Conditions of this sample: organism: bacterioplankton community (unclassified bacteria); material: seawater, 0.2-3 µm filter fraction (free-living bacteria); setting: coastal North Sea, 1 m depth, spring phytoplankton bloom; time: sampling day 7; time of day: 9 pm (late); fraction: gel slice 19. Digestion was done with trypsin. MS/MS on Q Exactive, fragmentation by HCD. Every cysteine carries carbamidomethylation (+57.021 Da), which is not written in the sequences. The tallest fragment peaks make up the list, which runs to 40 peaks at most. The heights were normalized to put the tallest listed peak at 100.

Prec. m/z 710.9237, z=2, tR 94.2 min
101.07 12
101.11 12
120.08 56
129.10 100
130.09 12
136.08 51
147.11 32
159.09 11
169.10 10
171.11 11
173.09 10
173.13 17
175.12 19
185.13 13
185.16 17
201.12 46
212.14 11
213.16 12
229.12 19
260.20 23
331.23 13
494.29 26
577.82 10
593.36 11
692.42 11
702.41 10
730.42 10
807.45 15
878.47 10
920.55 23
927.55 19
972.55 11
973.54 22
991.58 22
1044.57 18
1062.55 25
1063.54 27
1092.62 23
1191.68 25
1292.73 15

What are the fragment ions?
147.11 y1 +K; 260.20 y2 +L; 331.23 y3 +A; 494.29 y4 +Y; 593.36 y5 +V; 692.42 y6 +V; 807.45 y7 +D; 920.55 y8 +L; 991.58 y9 +A; 1092.62 y10 +T; 1191.68 y11 +V; 1292.73 y12 +T; 927.55 b9; 129.10 y1-H2O; 130.09 y1-NH3; 212.14 b2-H2O; 101.11 a1; 702.41 precursor-NH3++; 173.09 internal TA; 173.13 internal TV-CO; 185.13 internal AL; 201.12 internal TV; 229.12 internal LD; 136.08 Imm-Y

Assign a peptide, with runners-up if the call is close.
#1 KTVTALDVVYALK (confidence 0.99)

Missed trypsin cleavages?
Uncut after K1; total 1.